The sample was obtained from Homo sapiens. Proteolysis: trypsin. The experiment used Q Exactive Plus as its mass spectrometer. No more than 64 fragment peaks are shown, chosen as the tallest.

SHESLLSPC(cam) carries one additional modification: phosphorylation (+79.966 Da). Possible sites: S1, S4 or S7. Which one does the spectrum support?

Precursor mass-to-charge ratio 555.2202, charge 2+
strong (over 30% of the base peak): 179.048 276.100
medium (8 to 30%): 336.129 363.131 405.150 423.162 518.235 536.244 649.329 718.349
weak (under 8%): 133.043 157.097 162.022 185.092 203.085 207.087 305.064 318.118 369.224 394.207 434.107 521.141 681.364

For b2 at 305.064 and b3 at 434.107, S1 gives a match and placement on S4 gives none. Compatible with b2 at 305.064, y3 at 363.131 and b4 at 521.141: S1. Not compatible: S7. The site is S1, that is, S(ph)HESLLSPC(cam).

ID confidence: very high
Marked peaks:
Imm-C(cam): 133.043
int(SP-CO): 157.097
y1: 179.048
int(SP): 185.092
b2-H3PO4: 207.087
y2: 276.100
b2: 305.064
b3-H3PO4: 336.129
y3: 363.131
b4-H3PO4: 423.162
b3: 434.107
b4: 521.141
b5-H3PO4: 536.244
b6-H3PO4: 649.329